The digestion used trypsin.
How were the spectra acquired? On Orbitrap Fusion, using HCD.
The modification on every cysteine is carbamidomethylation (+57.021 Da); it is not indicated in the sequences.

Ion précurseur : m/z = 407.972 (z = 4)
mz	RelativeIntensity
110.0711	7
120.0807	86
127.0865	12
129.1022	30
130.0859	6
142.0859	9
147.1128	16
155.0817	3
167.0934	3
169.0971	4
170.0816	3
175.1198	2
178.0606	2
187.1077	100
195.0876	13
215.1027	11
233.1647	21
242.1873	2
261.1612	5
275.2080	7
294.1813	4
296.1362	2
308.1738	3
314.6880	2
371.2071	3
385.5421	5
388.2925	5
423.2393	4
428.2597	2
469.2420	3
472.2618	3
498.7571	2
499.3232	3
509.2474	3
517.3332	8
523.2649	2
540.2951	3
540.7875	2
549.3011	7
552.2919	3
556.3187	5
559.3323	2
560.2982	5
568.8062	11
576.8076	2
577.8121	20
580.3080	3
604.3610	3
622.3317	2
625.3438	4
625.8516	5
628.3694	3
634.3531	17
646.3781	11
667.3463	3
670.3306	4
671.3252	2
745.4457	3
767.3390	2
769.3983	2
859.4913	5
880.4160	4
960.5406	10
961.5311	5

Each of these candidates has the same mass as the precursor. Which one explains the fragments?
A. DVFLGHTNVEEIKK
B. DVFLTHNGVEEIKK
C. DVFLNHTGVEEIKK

Chosen: A (DVFLGHTNVEEIKK). Looking at matched b and y ions, we get 15 for A, 12 for B and 12 for C.

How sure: 0.99
What each peak is:
* 110.0711 = imm(H)
* 120.0807 = imm(F)
* 129.1022 = y1-H2O
* 130.0859 = y1-NH3
* 147.1128 = y1
* 167.0934 = int. GH-CO
* 187.1077 = a2
* 195.0876 = int. GH
* 215.1027 = b2
* 233.1647 = int. FL-CO
* 242.1873 = int. IK
* 261.1612 = int. FL
* 275.2080 = y2
* 296.1362 = int. GHT
* 308.1738 = int. LGH
* 314.6880 = y5-H2O++
* 385.5421 = y10+++
* 388.2925 = y3
* 423.2393 = y11+++
* 472.2618 = y12+++
* 499.3232 = y4-H2O
* 517.3332 = y4
* 540.2951 = y9-H2O++
* 540.7875 = y9-NH3++
* 549.3011 = y9++
* 568.8062 = y10-H2O++
* 577.8121 = y10++
* 625.3438 = y11-H2O++
* 628.3694 = y5-H2O
* 634.3531 = y11++
* 646.3781 = y5
* 745.4457 = y6
* 859.4913 = y7
* 960.5406 = y8